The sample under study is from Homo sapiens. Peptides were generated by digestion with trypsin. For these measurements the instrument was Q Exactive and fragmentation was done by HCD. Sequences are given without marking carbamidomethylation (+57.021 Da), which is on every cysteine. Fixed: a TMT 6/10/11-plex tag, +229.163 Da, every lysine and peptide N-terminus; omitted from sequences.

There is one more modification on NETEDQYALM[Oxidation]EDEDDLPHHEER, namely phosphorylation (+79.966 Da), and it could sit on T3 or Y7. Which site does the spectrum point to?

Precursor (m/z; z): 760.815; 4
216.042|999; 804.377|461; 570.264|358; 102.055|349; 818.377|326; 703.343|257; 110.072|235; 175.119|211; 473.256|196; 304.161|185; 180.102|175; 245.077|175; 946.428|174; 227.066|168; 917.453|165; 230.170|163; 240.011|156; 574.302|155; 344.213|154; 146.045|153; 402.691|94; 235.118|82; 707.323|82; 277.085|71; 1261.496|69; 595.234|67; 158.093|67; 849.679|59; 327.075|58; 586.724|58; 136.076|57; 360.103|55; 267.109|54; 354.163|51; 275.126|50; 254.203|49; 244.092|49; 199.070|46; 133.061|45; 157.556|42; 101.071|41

The modification lies on Y7, hence NETEDQY[Phospho]ALM[Oxidation]EDEDDLPHHEER. Looking at b4+ at 703.343, b5+ at 818.377 and b6+ at 946.428, the match is with Y7, not with T3.

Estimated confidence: very strong, 99%
Interpreted peaks: y1+ at 175.119; y2+ at 304.161; y4+ at 570.264; y5+ at 707.323; y5++ at 354.163; y6+ at 804.377; y6++ at 402.691; y7+ at 917.453; b1+ at 344.213; b2+ at 473.256; b3+ at 574.302; b4+ at 703.343; b5+ at 818.377; b6+ at 946.428; y1-NH3+ at 158.093; int ED-H2O at 227.066; int PH at 235.118; int DQ at 244.092; int ED at 245.077; int HE at 267.109; int HH at 275.126; int M[Oxidation]E at 277.085; int DED at 360.103; imm(Q) at 101.071; imm(E) at 102.055; imm(H) at 110.072; imm(Y) at 136.076; imm(Y(ph)) at 216.042; cleaved tag at 230.170